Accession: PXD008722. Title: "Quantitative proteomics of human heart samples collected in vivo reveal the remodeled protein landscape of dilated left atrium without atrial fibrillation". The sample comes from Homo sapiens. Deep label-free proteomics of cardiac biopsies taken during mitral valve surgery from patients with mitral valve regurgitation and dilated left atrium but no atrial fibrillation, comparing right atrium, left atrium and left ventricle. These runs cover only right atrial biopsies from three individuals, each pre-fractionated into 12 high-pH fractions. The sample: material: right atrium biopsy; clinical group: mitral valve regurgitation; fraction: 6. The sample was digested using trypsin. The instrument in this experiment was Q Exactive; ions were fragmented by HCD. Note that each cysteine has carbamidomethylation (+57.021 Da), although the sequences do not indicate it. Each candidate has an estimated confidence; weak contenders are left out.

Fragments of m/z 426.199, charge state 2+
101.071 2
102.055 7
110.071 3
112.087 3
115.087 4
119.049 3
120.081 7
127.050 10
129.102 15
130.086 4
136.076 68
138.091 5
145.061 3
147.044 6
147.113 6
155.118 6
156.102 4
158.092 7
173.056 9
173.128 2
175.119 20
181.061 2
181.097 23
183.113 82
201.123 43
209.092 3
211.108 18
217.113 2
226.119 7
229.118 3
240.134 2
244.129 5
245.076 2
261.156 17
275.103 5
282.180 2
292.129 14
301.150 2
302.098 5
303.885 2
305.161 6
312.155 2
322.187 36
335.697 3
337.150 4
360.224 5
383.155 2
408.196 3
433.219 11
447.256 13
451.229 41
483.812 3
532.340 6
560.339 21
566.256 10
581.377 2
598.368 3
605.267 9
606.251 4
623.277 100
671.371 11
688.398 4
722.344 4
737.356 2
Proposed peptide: EVGDEFR (99%)
PTMs: none | Molecular formula: C36H54N10O14 | Monoisotopic mass: 850.3821 Da | Explained intensity: 47% | Bonds covered: 6 of 6 | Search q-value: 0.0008 | Protein: GDP-fucose protein O-fucosyltransferase 2 (POFUT2, Q9Y2G5) | Location: 248-254 | Protein's organism: Homo sapiens | Neutral mass: 850.383 Da
Interpreted peaks:
101.071 2 ?
102.055 7 a1
110.071 3 ?
112.087 3 immonium R-17
115.087 4 ?
119.049 3 ?
120.081 7 immonium F
127.050 10 ?
129.102 15 ?
130.086 4 ?
136.076 68 ?
138.091 5 ?
145.061 3 int. GD-28
147.044 6 ?
147.113 6 ?
155.118 6 ?
156.102 4 ?
158.092 7 y1-17
173.056 9 int. GD
173.128 2 ?
175.119 20 y1
181.061 2 ?
181.097 23 ?
183.113 82 ?
201.123 43 a2
209.092 3 ?
211.108 18 b2-18
217.113 2 ?
226.119 7 ?
229.118 3 b2
240.134 2 ?
244.129 5 ?
245.076 2 int. DE
261.156 17 ?
275.103 5 ?
282.180 2 ?
292.129 14 ?
301.150 2 ?
302.098 5 int. GDE
303.885 2 ?
305.161 6 y2-17
312.155 2 ?
322.187 36 y2
335.697 3 ?
337.150 4 ?
360.224 5 ?
383.155 2 b4-18
408.196 3 ?
433.219 11 y3-18
447.256 13 ?
451.229 41 y3
483.812 3 ?
532.340 6 ?
560.339 21 ?
566.256 10 y4
581.377 2 ?
598.368 3 ?
605.267 9 y5-18
606.251 4 y5-17
623.277 100 y5
671.371 11 ?
688.398 4 ?
722.344 4 y6
737.356 2 ?
Apparently also in the isolation window: YQISVNK/2 at m/z 426.24, with y1 147.113, y2 261.156, b2 292.129, y3 360.224, y4 447.256, y5 560.339, y6 688.398